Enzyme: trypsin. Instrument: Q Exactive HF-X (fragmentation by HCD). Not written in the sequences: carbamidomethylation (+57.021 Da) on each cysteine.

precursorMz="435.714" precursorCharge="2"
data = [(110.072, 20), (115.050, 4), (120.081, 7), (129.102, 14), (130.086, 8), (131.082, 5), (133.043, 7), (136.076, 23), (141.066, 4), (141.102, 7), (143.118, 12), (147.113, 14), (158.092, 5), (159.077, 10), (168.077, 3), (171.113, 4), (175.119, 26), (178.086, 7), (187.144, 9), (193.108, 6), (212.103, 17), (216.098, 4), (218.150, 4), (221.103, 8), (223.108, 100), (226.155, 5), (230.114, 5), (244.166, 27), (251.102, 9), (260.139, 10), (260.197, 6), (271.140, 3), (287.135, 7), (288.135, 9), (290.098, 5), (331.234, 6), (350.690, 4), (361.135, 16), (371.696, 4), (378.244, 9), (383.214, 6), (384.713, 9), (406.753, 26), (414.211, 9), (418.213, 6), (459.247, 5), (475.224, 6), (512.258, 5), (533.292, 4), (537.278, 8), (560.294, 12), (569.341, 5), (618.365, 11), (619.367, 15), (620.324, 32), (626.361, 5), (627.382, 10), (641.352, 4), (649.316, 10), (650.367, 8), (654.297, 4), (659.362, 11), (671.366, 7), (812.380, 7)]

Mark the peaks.
* 147.113 = y1 +K
* 260.197 = y2 +I
* 331.234 = y3 +A
* 533.292 = y5 +SD
* 620.324 = y6 +S
* 251.102 = b2 +SY
* 129.102 = y1-H2O
* 130.086 = y1-NH3
* 223.108 = a2
* 290.098 = int(SSD)
* 361.135 = int(SSDA)
* 136.076 = immonium Y

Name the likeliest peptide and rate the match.
1) SYSSDAIK - 99%